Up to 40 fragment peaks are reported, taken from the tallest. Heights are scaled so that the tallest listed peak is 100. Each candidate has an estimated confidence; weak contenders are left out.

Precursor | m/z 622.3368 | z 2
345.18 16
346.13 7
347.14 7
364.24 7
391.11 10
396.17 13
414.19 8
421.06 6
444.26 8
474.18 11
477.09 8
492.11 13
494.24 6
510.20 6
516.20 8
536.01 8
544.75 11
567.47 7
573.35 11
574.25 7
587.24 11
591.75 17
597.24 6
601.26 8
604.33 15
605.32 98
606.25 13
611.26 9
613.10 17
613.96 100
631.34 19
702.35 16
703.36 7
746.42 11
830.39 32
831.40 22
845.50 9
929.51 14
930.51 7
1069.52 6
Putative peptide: GVGTVQEEVGLR
Confidence: 99%
Mods: none; Elemental formula: C52H90N16O19; Theoretical neutral mass: 1242.6568 Da; Mass error: +1.8 ppm; Explained intensity: 23%; Source protein: Endoglucanase (HNR31_000514, A0A7V9Z474); Position in protein: 208-219; Organism: Thermaerobacillus caldiproteolyticus; Precursor neutral mass: 1242.659 Da; Specificity: one end was not made by the enzyme; Residues the ladder does not order: G1-V2, G3-T4, G10-R12
Fragment annotation:
y7+: 830.39
y3+: 345.18
y6+: 702.35
y8+: 929.51
b5-H2O+: 396.17
y10++: 544.75
y5+: 573.35
y4+: 444.26
b5+: 414.19
y8+ iso1: 930.51
y6+ iso1: 703.36

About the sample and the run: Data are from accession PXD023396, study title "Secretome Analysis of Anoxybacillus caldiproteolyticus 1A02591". The sample originates from Thermaerobacillus caldiproteolyticus. The digestion used trypsin. Note that the data were acquired on LTQ Orbitrap Elite with CID fragmentation. Fragment tolerance: 0.5 m/z.